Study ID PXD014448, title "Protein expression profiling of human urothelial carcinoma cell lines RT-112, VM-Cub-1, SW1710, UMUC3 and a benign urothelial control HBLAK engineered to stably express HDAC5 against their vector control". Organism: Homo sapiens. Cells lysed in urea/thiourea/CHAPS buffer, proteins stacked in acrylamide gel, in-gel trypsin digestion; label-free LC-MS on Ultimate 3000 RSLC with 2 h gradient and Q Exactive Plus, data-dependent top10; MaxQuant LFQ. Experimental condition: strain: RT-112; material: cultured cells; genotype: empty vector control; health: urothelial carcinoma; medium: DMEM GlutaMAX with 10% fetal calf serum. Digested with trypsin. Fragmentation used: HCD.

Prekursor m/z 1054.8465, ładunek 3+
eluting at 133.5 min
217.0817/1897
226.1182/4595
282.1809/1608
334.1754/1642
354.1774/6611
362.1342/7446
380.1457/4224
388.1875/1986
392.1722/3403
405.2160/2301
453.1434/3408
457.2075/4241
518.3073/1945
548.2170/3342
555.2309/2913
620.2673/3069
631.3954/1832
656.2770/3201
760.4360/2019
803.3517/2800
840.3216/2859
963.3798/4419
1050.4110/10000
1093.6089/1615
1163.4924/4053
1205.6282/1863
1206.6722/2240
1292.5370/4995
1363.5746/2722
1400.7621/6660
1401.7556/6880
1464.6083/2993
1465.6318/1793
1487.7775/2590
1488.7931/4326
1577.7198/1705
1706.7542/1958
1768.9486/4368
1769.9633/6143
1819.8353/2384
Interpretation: DTYIGYLPLAHVLELTAEISC(cam)FTYGC(cam)R
ID confidence: confident, 99%
Competing matches: none close
PTMs: carbamidomethylation on C21 and carbamidomethylation on C26
Elemental formula: C143H216N34O43S2
Theoretical neutral mass: 3161.5202 Da
Error: -0.8 ppm
Backbone bonds with an ion: 15 of 26
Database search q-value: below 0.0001
Source protein: Long-chain-fatty-acid--CoA ligase 4 (ACSL4, O60488)
Location: 313-339
Precursor neutral mass: 3161.518 Da
Order taken from the database: D1-T2, I4-V12, G25-R27
Assigned peaks: 217.0817: b2, 282.1809: internal-PLA, 334.1754: internal-YIG, 362.1342: b3-H2O, 380.1457: b3, 392.1722: y3, 518.3073: internal-PLAHV, 555.2309: y4, 631.3954: internal-PLAHVL, 656.2770: y5, 803.3517: y6, 963.3798: y7, 1050.4110: y8, 1163.4924: y9, 1292.5370: y10, 1363.5746: y11, 1464.6083: y12, 1577.7198: y13, 1706.7542: y14, 1819.8353: y15